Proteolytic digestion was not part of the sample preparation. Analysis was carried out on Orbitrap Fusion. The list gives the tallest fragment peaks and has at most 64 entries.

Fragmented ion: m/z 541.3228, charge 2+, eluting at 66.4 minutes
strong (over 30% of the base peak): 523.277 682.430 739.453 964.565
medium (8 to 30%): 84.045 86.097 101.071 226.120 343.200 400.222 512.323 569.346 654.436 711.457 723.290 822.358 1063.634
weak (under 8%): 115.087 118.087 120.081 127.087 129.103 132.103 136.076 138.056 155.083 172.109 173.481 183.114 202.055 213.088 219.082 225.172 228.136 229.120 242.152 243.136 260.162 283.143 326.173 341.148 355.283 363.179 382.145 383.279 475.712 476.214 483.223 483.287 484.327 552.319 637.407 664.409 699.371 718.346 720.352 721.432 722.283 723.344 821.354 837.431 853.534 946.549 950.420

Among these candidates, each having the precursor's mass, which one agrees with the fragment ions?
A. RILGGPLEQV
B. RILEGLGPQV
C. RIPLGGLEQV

Answer B: RILEGLGPQV. Matched fragment ions of the b and y series: 4 for A, 10 for B and 2 for C.

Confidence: confident, 99%
Marked peaks: y1 (118.087) | y3 (343.200) | y4 (400.222) | y7 (699.371) | b3 (383.279) | b4 (512.323) | b5 (569.346) | b6 (682.430) | b7 (739.453) | b9 (964.565) | y2-18 (228.136) | y2-17 (229.120) | y3-17 (326.173) | b5-17 (552.319) | b9-18 (946.549) | a3 (355.283) | a4 (484.327) | a6 (654.436) | a7 (711.457) | int GP-28 (127.087) | int GP (155.083) | int PQ (226.120) | int LE (243.136) | int GPQ (283.143) | imm E-18 (84.045) | imm L/I (86.097) | imm Q (101.071)